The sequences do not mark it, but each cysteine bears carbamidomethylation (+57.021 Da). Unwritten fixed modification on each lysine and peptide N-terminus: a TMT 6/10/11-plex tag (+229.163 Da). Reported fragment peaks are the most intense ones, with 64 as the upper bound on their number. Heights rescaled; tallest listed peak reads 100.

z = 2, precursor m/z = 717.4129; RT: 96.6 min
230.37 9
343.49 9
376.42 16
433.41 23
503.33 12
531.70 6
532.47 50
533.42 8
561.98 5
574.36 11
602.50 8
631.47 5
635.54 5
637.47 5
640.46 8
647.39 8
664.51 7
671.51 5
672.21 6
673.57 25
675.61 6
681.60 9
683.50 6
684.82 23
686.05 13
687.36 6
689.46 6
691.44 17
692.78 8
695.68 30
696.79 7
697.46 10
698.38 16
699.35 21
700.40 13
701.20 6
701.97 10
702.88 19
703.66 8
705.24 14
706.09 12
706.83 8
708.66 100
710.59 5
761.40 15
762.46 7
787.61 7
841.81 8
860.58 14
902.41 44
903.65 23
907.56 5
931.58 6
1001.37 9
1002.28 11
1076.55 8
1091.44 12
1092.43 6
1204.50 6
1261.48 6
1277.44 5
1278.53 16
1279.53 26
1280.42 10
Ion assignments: y1 +K at 376.42 | y2 +G at 433.41 | y3 +V at 532.47 | y4 +D at 647.39 | y5 +N at 761.40 | y6 +V at 860.58 | y7 +A at 931.58 | y8 +C at 1091.44 | b1 +L at 343.49 | b2 +C at 503.33 | b3 +A at 574.36 | b4 +V at 673.57 | b5 +N at 787.61 | b6 +D at 902.41 | b7 +V at 1001.37 | precursor-H2O++ at 708.66 | y3 isotope at 533.42 | y5 isotope at 762.46 | y8 isotope at 1092.43
Rank 1: LCAVNDVGK - 99%
PTMs: only the fixed ones
Elemental formula: C56[13C]8H110N14[15N]2O18S
From protein: Protein sidekick-2 (SDK2, Q58EX2)
Position in protein: 665-673
Taxon: Homo sapiens
Order not shown by the fragments: none

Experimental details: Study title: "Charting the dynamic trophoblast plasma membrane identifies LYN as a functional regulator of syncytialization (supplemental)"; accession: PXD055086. Derived from Homo sapiens. Sample conditions: extract: streptavidin enrichment of proximity-biotinylated plasma membrane proteins. Proteolysis was carried out with trypsin. Note that the data were acquired on Orbitrap Fusion Lumos with CID fragmentation. Fragment masses are of low resolution, good to about 0.5 m/z.